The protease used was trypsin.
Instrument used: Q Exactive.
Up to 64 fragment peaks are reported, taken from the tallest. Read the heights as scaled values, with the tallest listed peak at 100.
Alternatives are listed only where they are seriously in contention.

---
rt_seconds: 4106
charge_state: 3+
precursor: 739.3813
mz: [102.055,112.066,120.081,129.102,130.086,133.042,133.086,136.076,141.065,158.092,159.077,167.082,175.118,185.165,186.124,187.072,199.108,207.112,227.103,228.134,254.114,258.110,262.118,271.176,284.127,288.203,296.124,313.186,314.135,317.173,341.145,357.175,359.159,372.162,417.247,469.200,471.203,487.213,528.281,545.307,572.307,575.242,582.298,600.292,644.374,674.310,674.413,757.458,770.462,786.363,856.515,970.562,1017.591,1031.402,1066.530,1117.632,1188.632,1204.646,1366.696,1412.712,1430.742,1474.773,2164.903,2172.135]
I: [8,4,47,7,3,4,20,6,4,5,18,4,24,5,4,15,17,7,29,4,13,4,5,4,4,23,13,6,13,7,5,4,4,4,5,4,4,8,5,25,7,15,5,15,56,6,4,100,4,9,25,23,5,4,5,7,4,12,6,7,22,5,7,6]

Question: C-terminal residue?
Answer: That is arginine (R).

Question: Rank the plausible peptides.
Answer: GEPSSSAGIPESFNVLVQELR
Estimated probability: 99%
Other possibilities: nothing close

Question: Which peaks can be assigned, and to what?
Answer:
757.458: y6
644.374: y5
120.081: F immonium
227.103: internal EP
545.307: y4
856.515: y7
175.118: y1
970.562: y8
288.203: y2
1430.742: y12
159.077: a2
199.108: internal EP-CO
187.072: b2
314.135: internal EPS
296.124: internal EPS-H2O
1204.646: y10
786.363: b9
102.055: E immonium
487.213: internal PSSSAG
1117.632: y9
262.118: internal FN
528.281: y4-NH3
417.247: y3
158.092: y1-NH3
271.176: y2-NH3
357.175: internal VQE
359.159: internal PSSS
258.110: internal QE
228.134: internal VQ
284.127: b3

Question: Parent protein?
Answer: DNA-directed RNA polymerase subunit beta (rpoB, S6A7Z5, Treponema pedis), residues 1132 to 1152.

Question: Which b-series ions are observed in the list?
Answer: b2, b3 and b9.

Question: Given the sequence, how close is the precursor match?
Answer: The calculated m/z is 739.3780, so the error is +4.5 ppm.